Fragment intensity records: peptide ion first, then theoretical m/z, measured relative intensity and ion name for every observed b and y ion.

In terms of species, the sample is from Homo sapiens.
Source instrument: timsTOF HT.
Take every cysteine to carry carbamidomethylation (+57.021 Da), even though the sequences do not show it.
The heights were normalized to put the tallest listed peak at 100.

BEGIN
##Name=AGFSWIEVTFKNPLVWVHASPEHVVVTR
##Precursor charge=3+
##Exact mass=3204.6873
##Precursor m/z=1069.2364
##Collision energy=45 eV
#Ion m/z	int	label
549.246	24	b5
616.331	60	y11++
662.330	41	b6
665.865	50	y12++
710.431	48	y6
758.905	60	y13++
808.439	88	y14++
845.454	54	b15++
890.441	31	b8
913.507	100	y16++
936.526	89	y8
970.529	71	y17++
988.027	60	b17++
991.488	33	b9
1023.558	47	y9
1034.576	77	y18++
1056.557	40	b18++
1092.075	58	b19++
1094.595	40	y10
1108.110	32	y19++
1158.634	63	y20++
1208.168	86	y21++
1231.654	59	y11
1272.690	65	y22++
1317.169	38	b23++
1330.723	53	y12
1380.695	35	b12
1516.802	52	y13
1590.832	22	b14
END

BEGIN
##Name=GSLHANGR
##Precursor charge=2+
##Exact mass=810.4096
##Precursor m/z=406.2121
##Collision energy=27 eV
#Ion m/z	int	label
232.140	24	y2
346.183	24	y3
395.204	14	b4
417.220	100	y4
554.279	64	y5
667.363	26	y6
END

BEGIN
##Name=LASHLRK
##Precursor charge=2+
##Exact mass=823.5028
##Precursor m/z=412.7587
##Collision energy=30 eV
#Ion m/z	int	label
272.160	29	b3
303.214	44	y2
409.219	28	b4
416.298	74	y3
553.357	52	y4
640.389	100	y5
678.405	37	b6
711.426	95	y6
END

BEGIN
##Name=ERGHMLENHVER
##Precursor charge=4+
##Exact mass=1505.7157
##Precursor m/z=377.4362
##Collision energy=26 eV
#Ion m/z	int	label
286.151	32	b2
304.162	89	y2
403.230	73	y3
427.203	100	b7++
480.231	81	b4
611.272	62	b5
783.374	43	y6
853.398	60	b7
END

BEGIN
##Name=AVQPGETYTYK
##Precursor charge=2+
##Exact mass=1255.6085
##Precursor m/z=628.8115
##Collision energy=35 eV
#Ion m/z	int	label
299.171	100	b3
310.176	77	y2
411.224	35	y3
574.287	75	y4
675.335	78	y5
861.399	81	y7
958.452	86	y8
1086.510	21	y9
1185.579	31	y10
END

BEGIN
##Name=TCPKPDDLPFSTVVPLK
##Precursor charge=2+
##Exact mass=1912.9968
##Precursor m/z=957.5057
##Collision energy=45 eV
#Ion m/z	int	label
260.197	15	y2
262.086	22	b2
357.250	100	y3
359.138	22	b3
456.318	10	y4
487.233	17	b4
555.386	18	y5
584.286	8	b5
656.434	10	y6
699.313	18	b6
743.466	13	y7
814.340	23	b7
927.424	14	b8
987.587	21	y9
1024.477	11	b9
1100.671	12	y10
1171.545	8	b10
1330.725	19	y12
1359.625	8	b12
1427.778	14	y13
1458.693	19	b13
1557.762	14	b14
1652.926	12	y15
END

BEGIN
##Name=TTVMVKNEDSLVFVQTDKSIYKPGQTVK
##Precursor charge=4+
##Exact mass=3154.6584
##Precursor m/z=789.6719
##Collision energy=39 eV
#Ion m/z	int	label
347.229	33	y3
433.212	34	b4
475.287	26	y4
532.280	81	b5
532.309	24	y5
553.263	37	b10++
609.805	34	b11++
624.869	67	y11++
629.362	22	y6
659.340	39	b12++
732.906	41	y13++
757.457	57	y7
774.418	20	b7
796.936	62	y14++
846.470	42	y15++
896.961	46	b16++
903.460	32	b8
920.004	100	y16++
920.520	76	y8
954.475	24	b17++
969.538	74	y17++
1018.487	35	b9
1026.080	34	y18++
1033.604	20	y9
1069.596	18	y19++
1105.519	32	b10
1120.636	26	y10
1127.110	28	y20++
1191.631	24	y21++
1218.604	61	b11
1248.653	26	y22++
1264.159	40	b22++
1312.700	38	y23++
1317.672	66	b12
1363.758	18	y12
1464.806	14	y13
1592.864	27	y14
END

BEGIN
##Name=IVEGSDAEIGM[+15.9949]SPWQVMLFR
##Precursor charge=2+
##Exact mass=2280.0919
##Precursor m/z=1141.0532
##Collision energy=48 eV
#Ion m/z	int	label
322.187	67	y2
342.202	33	b3
399.224	42	b4
435.271	61	y3
486.256	74	b5
566.312	100	y4
601.283	46	b6
665.380	97	y5
672.320	41	b7
793.439	80	y6
801.362	67	b8
914.447	33	b9
971.468	27	b10
979.518	18	y7
1076.571	95	y8
1118.503	27	b11
1163.603	24	y9
1205.535	25	b12
1310.638	22	y10
1367.660	27	y11
1480.744	31	y12
1680.824	17	y14
END

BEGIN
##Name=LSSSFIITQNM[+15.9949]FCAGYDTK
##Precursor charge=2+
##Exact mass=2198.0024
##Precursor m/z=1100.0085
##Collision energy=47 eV
#Ion m/z	int	label
363.187	78	y3
375.187	66	b4
522.256	100	b5
635.340	40	b6
654.309	41	y6
748.424	47	b7
961.408	50	y8
1108.444	28	y9
1451.593	31	y12
END

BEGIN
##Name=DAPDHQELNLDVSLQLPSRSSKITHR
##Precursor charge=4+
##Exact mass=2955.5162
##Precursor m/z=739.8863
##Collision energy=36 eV
#Ion m/z	int	label
510.723	44	b9++
536.210	25	b5
567.265	37	b10++
584.831	45	y10++
624.778	34	b11++
641.373	29	y11++
664.269	36	b6
674.312	25	b12++
705.402	26	y12++
741.437	46	y6
761.944	42	y13++
793.311	23	b7
805.460	100	y14++
828.469	16	y7
854.995	32	y15++
906.395	43	b8
912.508	42	y16++
969.050	31	y17++
1020.438	21	b9
1026.071	25	y18++
1082.614	56	y19++
1108.551	35	b20++
1133.522	16	b10
1168.655	11	y10
1248.549	15	b11
1347.618	13	b12
END

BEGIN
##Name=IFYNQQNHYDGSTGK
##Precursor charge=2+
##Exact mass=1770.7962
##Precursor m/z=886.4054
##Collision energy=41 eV
#Ion m/z	int	label
261.160	28	b2
305.182	24	y3
392.214	35	y4
424.223	38	b3
449.235	41	y5
538.266	26	b4
564.262	100	y6
666.325	22	b5
727.326	33	y7
794.383	27	b6
864.385	20	y8
908.426	27	b7
978.428	25	y9
1045.485	27	b8
1106.486	20	y10
1208.548	30	b9
1234.545	20	y11
1348.588	35	y12
1380.597	20	b11
1467.629	29	b12
1511.651	28	y13
1568.676	20	b13
END

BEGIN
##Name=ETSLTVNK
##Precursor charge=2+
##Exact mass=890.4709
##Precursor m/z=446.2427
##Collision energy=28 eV
#Ion m/z	int	label
261.156	23	y2
360.224	28	y3
461.272	100	y4
574.356	27	y5
661.388	16	y6
762.436	32	y7
END

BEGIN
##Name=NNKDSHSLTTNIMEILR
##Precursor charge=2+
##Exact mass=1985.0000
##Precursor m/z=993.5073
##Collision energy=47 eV
#Ion m/z	int	label
357.188	100	b3
472.215	50	b4
530.330	40	y4
559.247	62	b5
661.370	59	y5
696.306	46	b6
783.338	63	b7
1203.677	42	y10
1290.709	63	y11
END